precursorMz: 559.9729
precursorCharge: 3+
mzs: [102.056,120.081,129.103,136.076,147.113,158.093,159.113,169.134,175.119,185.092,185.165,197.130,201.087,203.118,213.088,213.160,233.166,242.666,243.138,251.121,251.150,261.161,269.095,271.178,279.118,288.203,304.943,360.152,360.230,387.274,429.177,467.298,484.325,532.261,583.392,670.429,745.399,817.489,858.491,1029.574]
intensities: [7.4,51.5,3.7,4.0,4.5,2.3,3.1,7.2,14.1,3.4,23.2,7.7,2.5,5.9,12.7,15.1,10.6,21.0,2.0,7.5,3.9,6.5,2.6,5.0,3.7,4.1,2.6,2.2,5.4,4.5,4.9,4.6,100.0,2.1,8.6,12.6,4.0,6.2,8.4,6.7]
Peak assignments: imm(F) at 120.081, y1-NH3 at 158.093, internal-VP-CO at 169.134, y1 at 175.119, internal-PD-CO at 185.092, a2 at 185.165, internal-VP at 197.130, internal-PD at 213.088, b2 at 213.160, y4++ at 242.666, internal-FM-CO at 251.121, y2-NH3 at 271.178, internal-FM at 279.118, y2 at 288.203, b3 at 360.230, y3 at 387.274, y4-NH3 at 467.298, y4 at 484.325, y5 at 583.392, y6 at 670.429, y7 at 817.489, y9 at 1029.574
Assignment: IVFMGTPDFSVPVLR (prob. 99%)
Modifications: none; Chemical formula: C79H124N18O20S; Backbone bonds with an ion: 10 of 14; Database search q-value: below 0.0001; Species: Bacillus subtilis; Measured neutral mass: 1676.897 Da; Stretches of unproven order: I1-V2, M4-T6, P7-D8

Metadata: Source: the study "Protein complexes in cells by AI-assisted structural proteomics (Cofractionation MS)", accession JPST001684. Species: Bacillus subtilis subsp. subtilis str. 168. The study maps protein–protein interactions in Bacillus subtilis by combining in-cell crosslinking MS, co-fractionation MS and AlphaFold-Multimer structure prediction. In this co-fractionation dataset, lysates of cells crosslinked in vivo with DSSO and of untreated cells (three replicates each) were separated by size exclusion chromatography and fractions analysed by label-free LC-MS/MS to compare co-elution profiles. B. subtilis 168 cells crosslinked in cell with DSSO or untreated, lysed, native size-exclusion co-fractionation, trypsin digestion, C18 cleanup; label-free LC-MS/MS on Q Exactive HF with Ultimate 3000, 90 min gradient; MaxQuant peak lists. Experimental condition: strain: 168. Peptides were produced with trypsin as the protease.